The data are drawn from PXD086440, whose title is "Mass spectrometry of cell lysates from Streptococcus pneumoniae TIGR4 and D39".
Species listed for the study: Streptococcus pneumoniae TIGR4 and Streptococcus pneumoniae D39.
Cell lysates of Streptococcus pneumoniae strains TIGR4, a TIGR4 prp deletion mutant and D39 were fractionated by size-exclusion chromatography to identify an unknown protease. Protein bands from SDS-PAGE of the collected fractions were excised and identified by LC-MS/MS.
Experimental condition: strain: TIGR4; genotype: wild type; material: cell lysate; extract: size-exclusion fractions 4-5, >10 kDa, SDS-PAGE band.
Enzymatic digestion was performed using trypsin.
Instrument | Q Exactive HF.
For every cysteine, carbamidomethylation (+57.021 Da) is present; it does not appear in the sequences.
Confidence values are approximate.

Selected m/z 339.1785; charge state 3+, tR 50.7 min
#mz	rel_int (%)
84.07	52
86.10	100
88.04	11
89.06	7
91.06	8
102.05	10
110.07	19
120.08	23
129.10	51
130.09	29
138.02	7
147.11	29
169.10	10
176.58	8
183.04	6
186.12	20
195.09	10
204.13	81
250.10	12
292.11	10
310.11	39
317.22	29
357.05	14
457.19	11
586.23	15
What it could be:
- DGHFEILGK - 0.99
Formula: C46H70N12O14
Calculated monoisotopic mass: 1014.5134 Da
Error: +0.2 ppm
Share of listed intensity explained: 75%
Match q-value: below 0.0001
Species: Streptococcus pneumoniae
Precursor neutral mass: 1014.514 Da
Order not fixed by the main ion series: D1-H3, F4-I6
Marked peaks:
147.11,y_1
204.13,y_2
317.22,y_3
310.11,b_3
129.10,y_1-H2O
130.09,y_1-NH3
186.12,y_2-H2O
292.11,b_3-H2O
88.04,a_1
195.09,internal GH
86.10,imm L/I
102.05,imm E
110.07,imm H
120.08,imm F